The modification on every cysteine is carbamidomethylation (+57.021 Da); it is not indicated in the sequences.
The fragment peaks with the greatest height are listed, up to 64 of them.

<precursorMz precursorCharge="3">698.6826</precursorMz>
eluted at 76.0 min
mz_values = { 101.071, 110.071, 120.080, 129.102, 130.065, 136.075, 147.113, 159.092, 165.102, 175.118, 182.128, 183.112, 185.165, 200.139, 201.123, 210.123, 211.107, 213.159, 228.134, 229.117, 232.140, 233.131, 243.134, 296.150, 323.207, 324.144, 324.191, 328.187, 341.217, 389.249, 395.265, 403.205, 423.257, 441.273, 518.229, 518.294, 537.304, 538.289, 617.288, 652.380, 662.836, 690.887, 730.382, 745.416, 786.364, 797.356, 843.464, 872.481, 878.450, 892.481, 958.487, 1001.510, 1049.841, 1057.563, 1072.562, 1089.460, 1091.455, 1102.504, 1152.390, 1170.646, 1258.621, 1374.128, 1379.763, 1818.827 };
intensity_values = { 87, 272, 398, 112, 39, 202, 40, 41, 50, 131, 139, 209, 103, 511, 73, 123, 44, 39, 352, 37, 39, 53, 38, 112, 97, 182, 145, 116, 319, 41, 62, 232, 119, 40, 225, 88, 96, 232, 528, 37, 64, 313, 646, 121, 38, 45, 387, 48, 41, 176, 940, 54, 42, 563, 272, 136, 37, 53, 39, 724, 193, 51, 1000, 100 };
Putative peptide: LASHICDYELFQVEITR
Conf.: 90%
Formula: C93H144N24O29S | Mass error: +0.4 ppm | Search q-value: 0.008 | Protein: Dynein axonemal heavy chain 7 (Dhc36C, A0A6H2EJG3) | Protein positions: 2341-2357 | Measured neutral mass: 2093.026 Da | Order not shown by the fragments: L1-D7, Y8-E9, Q12-V13, I15-T16
Labelled peaks:
  175.118 y1
  389.249 y3
  518.294 y4
  745.416 y6
  892.481 y7
  797.356 b7
  1089.460 b9
  101.071 imm(Q)
  110.071 imm(H)
  120.080 imm(F)
  136.075 imm(Y)
Further peaks fit a co-eluting peptide: QVLVDLLVDNNR (2+, m/z 699.39): b2 228.134, b3 341.217, y3 403.205, y4 518.229, y6 730.382, y7 843.464, y8 958.487, y9 1057.563, y10 1170.646

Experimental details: In terms of species, the sample is from Drosophila melanogaster. Experimental condition: strain: w1118; material: sperm from seminal vesicles; time: 7 days old; medium: cornmeal medium. Peptides were generated by digestion with trypsin. The mass spectrometer used for acquisition was Q Exactive.